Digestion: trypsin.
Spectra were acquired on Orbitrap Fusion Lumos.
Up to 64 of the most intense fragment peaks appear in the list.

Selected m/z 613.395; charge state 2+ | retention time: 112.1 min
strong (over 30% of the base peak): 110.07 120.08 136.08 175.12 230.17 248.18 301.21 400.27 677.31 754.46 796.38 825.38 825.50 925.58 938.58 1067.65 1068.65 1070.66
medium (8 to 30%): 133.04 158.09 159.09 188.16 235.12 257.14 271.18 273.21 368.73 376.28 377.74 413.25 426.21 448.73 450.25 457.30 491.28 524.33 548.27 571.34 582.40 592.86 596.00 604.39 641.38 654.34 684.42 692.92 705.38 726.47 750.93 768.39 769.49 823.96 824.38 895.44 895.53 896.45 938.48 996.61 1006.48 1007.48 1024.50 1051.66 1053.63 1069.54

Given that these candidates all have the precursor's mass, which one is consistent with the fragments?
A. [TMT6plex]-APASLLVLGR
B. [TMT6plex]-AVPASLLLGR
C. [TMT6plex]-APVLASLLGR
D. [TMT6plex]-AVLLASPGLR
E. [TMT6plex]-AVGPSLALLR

E
Matched b and y ions per candidate: 4 for A, 5 for B, 4 for C, 6 for D and 11 for E.

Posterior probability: 99%
Labelled peaks: 230.17 (whole tag) | 825.50 (b7) | 175.12 (y1) | 301.21 (b1) | 925.58 (y9) | 938.58 (b8) | 400.27 (b2) | 754.46 (b6) | 273.21 (a1) | 641.38 (b5) | 271.18 (y2-17) | 769.49 (y7) | 457.30 (b3) | 604.39 (p-18^2) | 158.09 (y1-17) | 726.47 (a6) | 1051.66 (b9)